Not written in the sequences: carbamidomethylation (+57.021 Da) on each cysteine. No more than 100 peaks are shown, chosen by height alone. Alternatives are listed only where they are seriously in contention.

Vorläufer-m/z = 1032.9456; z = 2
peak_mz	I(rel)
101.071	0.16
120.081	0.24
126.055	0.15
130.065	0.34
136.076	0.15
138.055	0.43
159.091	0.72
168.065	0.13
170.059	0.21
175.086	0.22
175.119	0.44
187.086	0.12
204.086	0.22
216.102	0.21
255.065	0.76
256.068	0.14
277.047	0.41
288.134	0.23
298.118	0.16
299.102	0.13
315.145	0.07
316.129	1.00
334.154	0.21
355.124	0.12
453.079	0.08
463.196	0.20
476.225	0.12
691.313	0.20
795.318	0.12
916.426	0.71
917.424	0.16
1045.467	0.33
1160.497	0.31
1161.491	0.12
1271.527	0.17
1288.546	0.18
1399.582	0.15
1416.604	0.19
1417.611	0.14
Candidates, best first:
1) WEFWQQDEPQSQWDR: firm, 99%
Mods: none
Calculated monoisotopic mass: 2063.8762 Da
Error: +0.2 ppm
Intensity explained: 61%
Bond coverage: 10 of 14
Protein's organism: Rattus norvegicus
Measured neutral mass: 2063.877 Da
Peptide ends: one end was not made by the enzyme
Assignments: 101.071 (imm. Q) | 120.081 (imm. F) | 159.091 (imm. W) | 175.119 (y1) | 288.134 (a2) | 298.118 (b2-H2O) | 315.145 (WQ internal) | 316.129 (b2) | 334.154 (FW internal) | 463.196 (b3) | 476.225 (y3) | 691.313 (y5) | 916.426 (y7) | 917.424 (y7 isotope) | 1045.467 (y8) | 1160.497 (y9) | 1161.491 (y9 isotope) | 1271.527 (y10-NH3) | 1288.546 (y10) | 1399.582 (y11-NH3) | 1416.604 (y11) | 1417.611 (y11 isotope)

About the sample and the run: The sample is from Rattus norvegicus. Recorded for this sample: method: nanoLC-MS/MS, data-dependent acquisition, label-free. Digest: trypsin.